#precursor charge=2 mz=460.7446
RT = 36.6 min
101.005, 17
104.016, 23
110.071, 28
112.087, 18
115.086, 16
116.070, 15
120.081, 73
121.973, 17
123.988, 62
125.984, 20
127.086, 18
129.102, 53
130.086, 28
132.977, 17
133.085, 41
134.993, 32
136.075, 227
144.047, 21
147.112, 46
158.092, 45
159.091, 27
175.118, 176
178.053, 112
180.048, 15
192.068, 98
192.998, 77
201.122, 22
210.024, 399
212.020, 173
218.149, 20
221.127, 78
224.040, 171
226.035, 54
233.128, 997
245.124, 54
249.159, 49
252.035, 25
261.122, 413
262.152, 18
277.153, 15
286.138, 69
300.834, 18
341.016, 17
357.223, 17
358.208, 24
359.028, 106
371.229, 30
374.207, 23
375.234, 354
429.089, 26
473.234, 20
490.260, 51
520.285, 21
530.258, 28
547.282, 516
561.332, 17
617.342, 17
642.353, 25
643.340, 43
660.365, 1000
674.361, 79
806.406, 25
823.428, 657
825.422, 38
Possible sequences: {"PYLGDLSR": 0.99}
Modifications: none; Chemical formula: C41H65N11O13; Peptide ends: one end was not made by the enzyme; Order not fixed by the main ion series: none
Fragment assignments: 175.118 y(1)+, 262.152 y(2)+, 375.234 y(3)+, 490.260 y(4)+, 547.282 y(5)+, 660.365 y(6)+, 823.428 y(7)+, 261.122 b(2)+, 374.207 b(3)+, 158.092 y(1)-NH3+, 245.124 y(2)-NH3+, 357.223 y(3)-H2O+, 358.208 y(3)-NH3+, 473.234 y(4)-NH3+, 530.258 y(5)-NH3+, 642.353 y(6)-H2O+, 643.340 y(6)-NH3+, 806.406 y(7)-NH3+, 233.128 a(2)+, 201.122 int LS, 249.159 int YL-CO, 277.153 int YL, 286.138 int LGD, 112.087 imm. R-NH3, 136.075 imm. Y

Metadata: The proteins were cleaved with trypsin. The peptides were measured on Q Exactive HF.